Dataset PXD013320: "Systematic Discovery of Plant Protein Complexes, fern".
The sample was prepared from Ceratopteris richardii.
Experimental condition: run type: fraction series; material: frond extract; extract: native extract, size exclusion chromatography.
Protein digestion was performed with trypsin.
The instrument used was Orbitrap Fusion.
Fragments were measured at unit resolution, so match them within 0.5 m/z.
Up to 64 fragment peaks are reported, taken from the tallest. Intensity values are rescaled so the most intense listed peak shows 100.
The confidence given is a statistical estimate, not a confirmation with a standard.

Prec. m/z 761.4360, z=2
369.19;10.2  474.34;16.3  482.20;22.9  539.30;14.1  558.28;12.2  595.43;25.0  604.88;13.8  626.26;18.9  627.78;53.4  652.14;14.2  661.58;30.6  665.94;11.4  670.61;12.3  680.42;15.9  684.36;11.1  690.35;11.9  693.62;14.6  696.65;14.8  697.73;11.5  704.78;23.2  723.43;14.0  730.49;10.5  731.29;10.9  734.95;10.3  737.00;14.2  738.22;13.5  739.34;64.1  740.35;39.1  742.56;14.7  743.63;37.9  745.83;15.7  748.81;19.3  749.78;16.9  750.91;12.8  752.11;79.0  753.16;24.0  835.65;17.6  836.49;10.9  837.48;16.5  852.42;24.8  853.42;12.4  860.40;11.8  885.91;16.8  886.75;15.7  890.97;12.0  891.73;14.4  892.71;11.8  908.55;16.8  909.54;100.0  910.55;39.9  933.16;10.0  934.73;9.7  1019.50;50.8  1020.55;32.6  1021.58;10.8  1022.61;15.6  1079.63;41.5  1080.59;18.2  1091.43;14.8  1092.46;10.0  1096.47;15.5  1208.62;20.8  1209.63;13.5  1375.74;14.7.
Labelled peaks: 626.26 -> y5, 739.34 -> y6, 852.42 -> y7, 909.54 -> y8, 1022.61 -> y9, 1079.63 -> y10, 1208.62 -> y11, 604.88 -> y11^2, 661.58 -> y12^2, 1375.74 -> b13, 482.20 -> b5-H2O, 752.11 -> precursor-H2O^2, 740.35 -> y6 isotope, 853.42 -> y7 isotope, 910.55 -> y8 isotope, 1080.59 -> y10 isotope, 1209.63 -> y11 isotope
Proposed peptides:
1) ISIEGIGILENHVK 0.99
Formula: C68H116N18O21
Mass error: +0.8 ppm
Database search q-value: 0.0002
Protein: Fumarylacetoacetase-like C-terminal domain-containing protein (KP509_13G016700, A0A8T2TFV7)
Residues: 378-391
Protein's organism: Ceratopteris richardii